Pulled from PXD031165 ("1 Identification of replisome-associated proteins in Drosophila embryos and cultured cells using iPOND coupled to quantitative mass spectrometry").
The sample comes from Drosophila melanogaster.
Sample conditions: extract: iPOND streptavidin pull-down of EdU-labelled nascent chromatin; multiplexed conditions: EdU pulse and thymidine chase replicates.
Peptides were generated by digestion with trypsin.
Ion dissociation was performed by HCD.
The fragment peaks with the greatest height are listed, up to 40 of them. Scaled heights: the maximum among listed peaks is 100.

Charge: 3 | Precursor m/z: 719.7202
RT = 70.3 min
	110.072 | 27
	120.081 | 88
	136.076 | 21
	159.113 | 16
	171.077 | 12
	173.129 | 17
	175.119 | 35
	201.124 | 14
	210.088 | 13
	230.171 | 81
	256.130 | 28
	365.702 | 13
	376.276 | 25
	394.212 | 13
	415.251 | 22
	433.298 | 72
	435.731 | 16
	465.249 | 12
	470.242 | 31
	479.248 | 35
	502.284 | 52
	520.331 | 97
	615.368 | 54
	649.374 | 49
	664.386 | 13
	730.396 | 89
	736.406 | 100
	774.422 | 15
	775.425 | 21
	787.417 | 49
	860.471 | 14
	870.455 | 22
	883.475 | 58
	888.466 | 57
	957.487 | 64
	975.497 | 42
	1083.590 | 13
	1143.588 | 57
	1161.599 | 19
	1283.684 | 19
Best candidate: (+229.16)-NASIDGTSVSLFSESGK(+229.16) - confident, 99%
Formula: C87[13C]8H155N21[15N]2O33
Calculated mass: 2156.1367 Da
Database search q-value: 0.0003
Source protein: GM14617p (Mccc1, Q9V9T5)
Location: 585-601
Precursor neutral mass: 2156.139 Da
Cleavage: one end was not made by the enzyme
What each peak is: {"Imm-F": 120.081, "internal SI-CO": 173.129, "internal SI": 201.124, "tag ion": 230.171, "y1": 376.276, "b2": 415.251, "y2": 433.298, "b3": 502.284, "y3": 520.331, "b4": 615.368, "y4": 649.374, "b5": 730.396, "y5": 736.406, "b6": 787.417, "a7": 860.471, "b7-H2O": 870.455, "y6": 883.475, "b7": 888.466, "b8-H2O": 957.487, "b8": 975.497, "y8": 1083.590, "b10-H2O": 1143.588, "b10": 1161.599}